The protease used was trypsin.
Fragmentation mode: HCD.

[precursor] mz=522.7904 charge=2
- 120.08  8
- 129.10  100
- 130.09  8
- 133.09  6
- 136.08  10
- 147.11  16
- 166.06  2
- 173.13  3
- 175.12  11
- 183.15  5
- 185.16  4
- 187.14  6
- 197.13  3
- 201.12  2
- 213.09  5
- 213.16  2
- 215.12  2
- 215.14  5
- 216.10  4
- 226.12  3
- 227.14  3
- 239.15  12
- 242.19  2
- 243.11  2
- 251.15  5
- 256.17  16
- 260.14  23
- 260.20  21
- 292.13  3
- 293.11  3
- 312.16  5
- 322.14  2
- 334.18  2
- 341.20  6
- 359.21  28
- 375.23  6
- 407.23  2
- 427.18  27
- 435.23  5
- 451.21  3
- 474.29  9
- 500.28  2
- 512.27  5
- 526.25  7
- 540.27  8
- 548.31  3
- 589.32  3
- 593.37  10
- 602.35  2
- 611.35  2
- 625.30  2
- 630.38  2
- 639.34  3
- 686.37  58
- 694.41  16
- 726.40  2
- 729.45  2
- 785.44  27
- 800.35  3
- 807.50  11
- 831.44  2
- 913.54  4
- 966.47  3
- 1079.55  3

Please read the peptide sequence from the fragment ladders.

Neutral precursor mass: 1043.566 Da, from m/z 522.7904 at charge 2+.

Stepping through the y ions from the C-terminus, beginning from water plus a proton (19.018):
y1 147.11: +128.09 = K
y2 260.20: +113.09 = L/I
y3 375.23: +115.03 = D
y4 474.29: +99.06 = V
y5 589.32: +115.03 = D
y6 686.37: +97.05 = P
y7 785.44: +99.07 = V
y8 913.54: +128.10 = K
Step from the final y ion to the whole peptide (MH+): 131.03 = M

With a proton (1.007) as the starting point, the b ladder from the N-terminus reads:
b2 260.14: +259.13 = tentatively K + M, order unknown
b3 359.21: +99.07 = V

Record: peptide MKVPDVDIK, matched; mass 1043.569 Da, calculated. The ladders do not distinguish L from I.

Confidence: 0.99
Peak labels:
m/z 129.10: y1-H2O
m/z 130.09: y1-NH3
m/z 147.11: y1
m/z 242.19: y2-H2O
m/z 260.14: b2
m/z 260.20: y2
m/z 312.16: int. VPD
m/z 341.20: b3-H2O
m/z 359.21: b3
m/z 375.23: y3
m/z 427.18: int. PDVD
m/z 474.29: y4
m/z 540.27: int. PDVDI
m/z 589.32: y5
m/z 686.37: y6
m/z 785.44: y7
m/z 913.54: y8